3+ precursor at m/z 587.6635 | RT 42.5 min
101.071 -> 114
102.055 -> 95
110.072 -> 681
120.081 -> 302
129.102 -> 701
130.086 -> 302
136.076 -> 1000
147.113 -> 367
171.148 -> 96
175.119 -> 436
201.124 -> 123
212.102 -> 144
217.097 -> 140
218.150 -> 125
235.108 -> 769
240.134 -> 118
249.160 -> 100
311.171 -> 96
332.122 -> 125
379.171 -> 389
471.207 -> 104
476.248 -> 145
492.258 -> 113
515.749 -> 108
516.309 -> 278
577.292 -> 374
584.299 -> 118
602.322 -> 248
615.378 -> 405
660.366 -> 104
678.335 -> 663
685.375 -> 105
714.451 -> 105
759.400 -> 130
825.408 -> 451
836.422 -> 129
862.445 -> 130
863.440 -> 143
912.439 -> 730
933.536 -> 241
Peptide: (fo)-GGVHLTKDPNVVGQLAK
Assignment confidence: 0.85
Competing matches: other - 0.15
Modifications: formylation on the N-terminus | Chemical formula: C77H129N23O24 | Monoisotopic mass: 1759.9581 Da | Precursor mass error: +6.0 ppm | Share of listed intensity explained: 37% | Protein: Succinate--CoA ligase [GDP-forming] subunit beta, mitochondrial (SUCLG2, Q96I99) | Protein positions: 102-118 | Residues the ladder does not order: G1-H4, T6-D8, P9-N10, G13-L15
Identified fragments:
101.071 -> 114 <immonium Q>
102.055 -> 95 <n/a>
110.072 -> 681 <immonium H>
120.081 -> 302 <n/a>
129.102 -> 701 <y1-H2O>
130.086 -> 302 <y1-NH3>
136.076 -> 1000 <n/a>
147.113 -> 367 <y1>
171.148 -> 96 <n/a>
175.119 -> 436 <n/a>
201.124 -> 123 <y2-NH3>
212.102 -> 144 <n/a>
217.097 -> 140 <n/a>
218.150 -> 125 <y2>
235.108 -> 769 <n/a>
240.134 -> 118 <n/a>
249.160 -> 100 <n/a>
311.171 -> 96 <internal PNV>
332.122 -> 125 <n/a>
379.171 -> 389 <b4>
471.207 -> 104 <n/a>
476.248 -> 145 <n/a>
492.258 -> 113 <b5>
515.749 -> 108 <b10-NH3(2+)>
516.309 -> 278 <y5>
577.292 -> 374 <n/a>
584.299 -> 118 <n/a>
602.322 -> 248 <n/a>
615.378 -> 405 <y6>
660.366 -> 104 <n/a>
678.335 -> 663 <n/a>
685.375 -> 105 <n/a>
714.451 -> 105 <y7>
759.400 -> 130 <n/a>
825.408 -> 451 <n/a>
836.422 -> 129 <b8>
862.445 -> 130 <n/a>
863.440 -> 143 <n/a>
912.439 -> 730 <n/a>
933.536 -> 241 <n/a>

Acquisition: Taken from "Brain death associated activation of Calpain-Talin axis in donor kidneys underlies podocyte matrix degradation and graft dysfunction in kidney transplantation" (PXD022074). Material from Homo sapiens was analysed. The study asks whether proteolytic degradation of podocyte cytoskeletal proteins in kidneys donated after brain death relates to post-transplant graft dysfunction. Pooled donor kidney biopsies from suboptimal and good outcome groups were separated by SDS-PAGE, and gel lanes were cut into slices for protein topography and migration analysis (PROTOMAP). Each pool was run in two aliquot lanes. Sample details: run type: fraction series; material: kidney cortex biopsy, pooled; fraction: gel slice 15. The peptides come from proteins digested with trypsin. The mass spectrometer used for acquisition was Q Exactive HF.